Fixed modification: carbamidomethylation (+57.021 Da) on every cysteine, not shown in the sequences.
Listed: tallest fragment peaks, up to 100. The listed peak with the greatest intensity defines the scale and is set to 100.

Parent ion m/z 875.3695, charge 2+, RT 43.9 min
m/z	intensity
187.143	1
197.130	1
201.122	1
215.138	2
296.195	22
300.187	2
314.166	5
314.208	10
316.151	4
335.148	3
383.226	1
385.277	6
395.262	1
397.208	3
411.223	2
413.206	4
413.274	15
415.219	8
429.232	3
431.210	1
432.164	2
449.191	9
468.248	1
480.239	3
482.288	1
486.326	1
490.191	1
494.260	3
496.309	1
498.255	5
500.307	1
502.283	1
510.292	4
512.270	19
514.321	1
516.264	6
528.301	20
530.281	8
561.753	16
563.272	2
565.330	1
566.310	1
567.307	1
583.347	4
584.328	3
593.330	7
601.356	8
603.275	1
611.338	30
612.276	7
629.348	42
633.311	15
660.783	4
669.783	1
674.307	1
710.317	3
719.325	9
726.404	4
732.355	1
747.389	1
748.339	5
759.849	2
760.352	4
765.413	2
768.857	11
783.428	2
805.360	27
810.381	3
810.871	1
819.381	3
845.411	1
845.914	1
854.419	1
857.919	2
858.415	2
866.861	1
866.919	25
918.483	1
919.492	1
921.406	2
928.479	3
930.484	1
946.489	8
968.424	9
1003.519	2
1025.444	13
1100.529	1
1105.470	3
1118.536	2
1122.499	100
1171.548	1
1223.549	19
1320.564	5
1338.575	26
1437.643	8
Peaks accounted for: a2 at 197.130, y11-H2O^2+ at 674.307, y5 at 732.355, y13-H2O^2+ at 810.871, precursor-NH3^2+ at 866.861, y7-H2O at 928.479, y7 at 946.489, y8 at 1003.519, y9-H2O at 1100.529, y9 at 1118.536
Assignment: [Gln->pyro-Glu]-QICSCDGLTIWEER
Estimated probability: 90%
PTMs: cyclisation to pyroglutamate on the N-terminus; Monoisotopic mass: 1748.7498 Da; Explained intensity: 3%; Cleavages seen: 4 of 13; Protein's organism: Homo sapiens; Precursor neutral mass: 1748.724 Da; Residues the ladder does not order: Q1-C5, L8-T9, I10-R14
Likely interfering peptide: LTVVDTPGYGDAINCR [z=2] - b2 at 215.138, b3 at 314.208, y2 at 335.148, b4 at 413.274, y3 at 449.191, b5 at 528.301, b6 at 629.348, y5 at 633.311, b7 at 726.404, y6 at 748.339, b8 at 783.428, y7 at 805.360, y8 at 968.424, y9 at 1025.444, y10 at 1122.499, y11 at 1223.549, y12 at 1338.575, y13 at 1437.643

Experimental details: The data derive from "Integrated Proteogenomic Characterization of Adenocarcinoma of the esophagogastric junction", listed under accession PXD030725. Sample: Homo sapiens. The proteins underwent trypsin digestion. Measured on autoflex.